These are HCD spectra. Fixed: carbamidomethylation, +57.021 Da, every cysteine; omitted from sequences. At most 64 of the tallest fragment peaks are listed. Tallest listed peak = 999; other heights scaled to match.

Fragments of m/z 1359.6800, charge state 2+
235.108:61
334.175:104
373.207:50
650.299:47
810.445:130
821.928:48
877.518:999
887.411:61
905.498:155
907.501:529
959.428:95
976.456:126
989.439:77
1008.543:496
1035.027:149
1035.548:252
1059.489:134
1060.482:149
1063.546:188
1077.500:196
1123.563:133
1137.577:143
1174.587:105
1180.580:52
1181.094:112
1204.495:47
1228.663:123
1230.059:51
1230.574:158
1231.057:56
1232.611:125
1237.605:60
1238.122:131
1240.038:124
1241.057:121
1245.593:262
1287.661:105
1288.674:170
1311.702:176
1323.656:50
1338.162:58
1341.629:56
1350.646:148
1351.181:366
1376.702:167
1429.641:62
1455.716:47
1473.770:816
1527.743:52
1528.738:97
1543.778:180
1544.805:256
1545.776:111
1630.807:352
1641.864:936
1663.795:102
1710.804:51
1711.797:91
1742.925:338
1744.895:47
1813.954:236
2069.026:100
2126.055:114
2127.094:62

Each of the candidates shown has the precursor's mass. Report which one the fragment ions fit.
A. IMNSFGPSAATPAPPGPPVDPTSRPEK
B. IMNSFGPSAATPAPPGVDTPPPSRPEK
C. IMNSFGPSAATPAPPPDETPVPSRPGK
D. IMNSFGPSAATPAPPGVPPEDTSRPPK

Option B. Number of matched b and y ions: 17 for A, 22 for B, 16 for C and 18 for D.

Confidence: confident, 99%
Fragment ions: {"y_3": 373.207, "y_7": 810.445, "y_8": 907.501, "y_9": 1008.543, "y_10": 1123.563, "y_13": 1376.702, "y_14": 1473.770, "y_15": 1544.805, "y_16": 1641.864, "y_17": 1742.925, "y_18": 1813.954, "y_21": 2069.026, "y_21²⁺": 1035.027, "y_22": 2126.055, "y_22²⁺": 1063.546, "y_24²⁺": 1180.580, "y_25²⁺": 1237.605, "b_6": 650.299, "b_10": 976.456, "b_11": 1077.500, "b_13": 1245.593, "b_18": 1710.804, "b_9-H2O": 887.411, "b_10-NH3": 959.428, "b_11-H2O": 1059.489, "b_11-NH3": 1060.482, "prec-NH3²⁺": 1351.181, "int. SF": 235.108, "b_18 M+1": 1711.797}